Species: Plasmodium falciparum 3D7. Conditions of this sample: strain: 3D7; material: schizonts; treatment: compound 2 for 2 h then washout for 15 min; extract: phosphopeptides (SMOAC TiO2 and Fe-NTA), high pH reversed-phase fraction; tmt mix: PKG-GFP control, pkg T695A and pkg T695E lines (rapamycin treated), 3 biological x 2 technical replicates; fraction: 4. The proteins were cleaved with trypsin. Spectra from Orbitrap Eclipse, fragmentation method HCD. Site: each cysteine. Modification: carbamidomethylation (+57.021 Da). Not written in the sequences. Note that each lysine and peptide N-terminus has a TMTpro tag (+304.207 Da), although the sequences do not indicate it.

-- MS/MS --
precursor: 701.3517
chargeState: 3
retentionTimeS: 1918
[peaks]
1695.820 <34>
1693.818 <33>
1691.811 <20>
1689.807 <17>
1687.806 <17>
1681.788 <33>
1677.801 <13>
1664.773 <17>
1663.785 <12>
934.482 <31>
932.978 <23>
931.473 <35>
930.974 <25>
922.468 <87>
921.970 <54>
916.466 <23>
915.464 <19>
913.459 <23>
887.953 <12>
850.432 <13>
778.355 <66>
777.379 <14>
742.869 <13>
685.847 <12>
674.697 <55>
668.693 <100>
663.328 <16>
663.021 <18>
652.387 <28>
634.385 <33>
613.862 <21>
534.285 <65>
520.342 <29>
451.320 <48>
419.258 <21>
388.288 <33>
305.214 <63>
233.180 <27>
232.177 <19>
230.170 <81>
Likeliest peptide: NDEDCKNS(+79.97)K, probability 99%
Mods: phosphorylation on S8; Formula: C65[13C]21H144N17[15N]6O32PS; Calculated monoisotopic mass: 2101.0333 Da; Precursor error: -0.0 ppm; Backbone bonds with an ion: 7 of 8; Protein: Basal complex protein BCP1 (PF3D7_1436200, Q8ILA2); Residues: 517-525; Species: Plasmodium falciparum; Neutral mass: 2101.033 Da
Identified fragments: y1+ 451.320, b1+ 419.258, b2+ 534.285, b3+ 663.328, b4+ 778.355, b6++ 685.847, b7++ 742.869, y2-H3PO4+ 520.342, y3-H3PO4+ 634.385, y5-H3PO4++ 613.862, b8-H3PO4++ 777.379, precursor-H3PO4+++ 668.693, tag ion 305.214